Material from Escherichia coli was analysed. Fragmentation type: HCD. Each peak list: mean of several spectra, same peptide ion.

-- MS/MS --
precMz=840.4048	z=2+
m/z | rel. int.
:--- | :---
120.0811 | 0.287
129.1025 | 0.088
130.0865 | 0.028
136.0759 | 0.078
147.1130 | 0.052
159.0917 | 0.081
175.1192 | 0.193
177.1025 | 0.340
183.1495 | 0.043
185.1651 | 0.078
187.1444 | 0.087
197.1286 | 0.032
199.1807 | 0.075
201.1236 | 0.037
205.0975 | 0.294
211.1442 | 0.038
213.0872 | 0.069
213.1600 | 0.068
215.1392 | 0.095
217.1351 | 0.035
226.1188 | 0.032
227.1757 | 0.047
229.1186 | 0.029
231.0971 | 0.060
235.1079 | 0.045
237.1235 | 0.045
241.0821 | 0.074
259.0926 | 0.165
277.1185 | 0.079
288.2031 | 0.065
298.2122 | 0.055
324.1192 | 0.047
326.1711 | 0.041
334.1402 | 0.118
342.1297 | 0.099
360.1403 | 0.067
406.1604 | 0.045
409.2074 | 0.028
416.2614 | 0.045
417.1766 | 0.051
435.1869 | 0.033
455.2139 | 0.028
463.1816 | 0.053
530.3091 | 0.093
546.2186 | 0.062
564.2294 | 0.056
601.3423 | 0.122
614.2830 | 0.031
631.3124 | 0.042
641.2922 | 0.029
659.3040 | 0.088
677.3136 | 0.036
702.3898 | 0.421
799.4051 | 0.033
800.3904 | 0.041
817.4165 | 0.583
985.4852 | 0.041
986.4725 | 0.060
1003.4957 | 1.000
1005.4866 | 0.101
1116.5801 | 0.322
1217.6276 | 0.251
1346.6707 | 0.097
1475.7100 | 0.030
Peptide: GFEETLWDTANQLR - 0.99
Matched intensity: 82%
Cleavages seen: 12 of 13
Order taken from the database: G1-F2
Labelled peaks:
y1	175.12
y2	288.20
y3	416.26
y4	530.31
y5	601.34
y6	702.39
y7	817.42
y7²⁺	409.21
y8	1003.50
y9	1116.58
y10	1217.63
y11	1346.67
y12	1475.71
b2	205.10
b3	334.14
b4	463.18
b5	564.23
b6	677.31
y7-H2O	799.41
y7-NH3	800.39
y8-H2O	985.49
y8-NH3	986.47
b5-H2O	546.22
b6-H2O	659.30
a2	177.10
a4	435.19
int. TL-CO	187.14
int. TL-H2O	197.13
int. ET-H2O	213.09
int. TL	215.14
int. ET	231.10
int. EE-H2O	241.08
int. EE	259.09
int. FE	277.12
int. EET-H2O	342.13
int. EET	360.14
int. FEE	406.16
Imm-F	120.08
Imm-W	159.09